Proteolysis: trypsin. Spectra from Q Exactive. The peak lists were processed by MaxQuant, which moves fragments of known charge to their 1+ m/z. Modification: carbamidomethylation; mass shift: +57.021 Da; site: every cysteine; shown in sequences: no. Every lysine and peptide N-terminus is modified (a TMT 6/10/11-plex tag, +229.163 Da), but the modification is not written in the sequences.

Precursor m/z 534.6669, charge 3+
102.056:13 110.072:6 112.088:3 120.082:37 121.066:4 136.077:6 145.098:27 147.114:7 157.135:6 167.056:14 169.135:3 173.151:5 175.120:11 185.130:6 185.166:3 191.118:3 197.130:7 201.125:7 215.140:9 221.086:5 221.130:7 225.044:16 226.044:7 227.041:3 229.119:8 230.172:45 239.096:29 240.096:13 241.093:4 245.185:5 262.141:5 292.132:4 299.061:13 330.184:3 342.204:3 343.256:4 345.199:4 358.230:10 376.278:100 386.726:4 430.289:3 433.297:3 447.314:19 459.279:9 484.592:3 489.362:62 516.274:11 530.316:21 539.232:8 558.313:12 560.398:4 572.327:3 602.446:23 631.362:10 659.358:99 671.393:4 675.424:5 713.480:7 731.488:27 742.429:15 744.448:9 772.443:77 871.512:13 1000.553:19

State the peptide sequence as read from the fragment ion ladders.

The 3+ precursor ion, m/z 534.6669, has neutral mass 1600.979 Da.

y series read C-terminus first; origin at water plus a proton (19.018):
y1 376.278: +357.260 = K(+229.16)
y2 489.362: +113.084 = L/I
y3 602.446: +113.084 = L/I
y4 731.488: +129.042 = E
Remaining mass between the last y ion and MH+: 870.50 = residues left unassigned

b ions read from the N-terminal end; the starting point is a proton (1.007):
b1 358.230: +357.223 = Q with the terminal +229.16
b2 459.279: +101.049 = T
b3 530.316: +71.037 = A
b4 659.358: +129.042 = E
b5 772.443: +113.085 = L/I
b6 871.512: +99.069 = V
b7 1000.553: +129.041 = E
End of the b ladder to MH+ - H2O: 583.42 = residues left unassigned

Assigned peptide QTAELVELLK, theoretical mass 1600.981 Da. Caveat: nothing in these steps tells L from I.

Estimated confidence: near certain
Ions assigned:
| m/z | ion |
|---|---|
| 376.278 | y1 |
| 489.362 | y2 |
| 245.185 | y2^2 |
| 602.446 | y3 |
| 731.488 | y4 |
| 358.230 | b1 |
| 459.279 | b2 |
| 530.316 | b3 |
| 659.358 | b4 |
| 772.443 | b5 |
| 871.512 | b6 |
| 1000.553 | b7 |
| 713.480 | y4-H2O |
| 631.362 | a4 |
| 744.448 | a5 |
| 201.125 | int VE-CO |
| 229.119 | int VE |
| 342.204 | int ELV |
| 102.056 | Imm-E |
| 230.172 | cleaved tag |